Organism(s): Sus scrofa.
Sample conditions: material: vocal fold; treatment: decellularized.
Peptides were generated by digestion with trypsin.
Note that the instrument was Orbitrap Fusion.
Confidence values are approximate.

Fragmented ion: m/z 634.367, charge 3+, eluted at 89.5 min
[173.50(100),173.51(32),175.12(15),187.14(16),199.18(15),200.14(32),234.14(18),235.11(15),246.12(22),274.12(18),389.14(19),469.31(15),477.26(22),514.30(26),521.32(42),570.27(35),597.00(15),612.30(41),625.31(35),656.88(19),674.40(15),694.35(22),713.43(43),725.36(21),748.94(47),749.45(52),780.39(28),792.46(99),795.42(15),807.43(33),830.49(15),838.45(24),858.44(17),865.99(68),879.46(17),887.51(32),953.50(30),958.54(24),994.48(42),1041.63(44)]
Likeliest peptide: GLFSAITRPTPVNSLISK (0.90)
Theoretical neutral mass: 1900.0782 Da
Bond coverage: 7 of 17
Residues whose order the peaks leave open: G1-L2, T7-P9, T10-I16, S17-K18
Fragment ions: y2 234.14; y9 958.54; y12(2+) 656.88; y13(2+) 713.43; y14(2+) 748.94; y15(2+) 792.46; y16(2+) 865.99; y14(2+)+i 749.45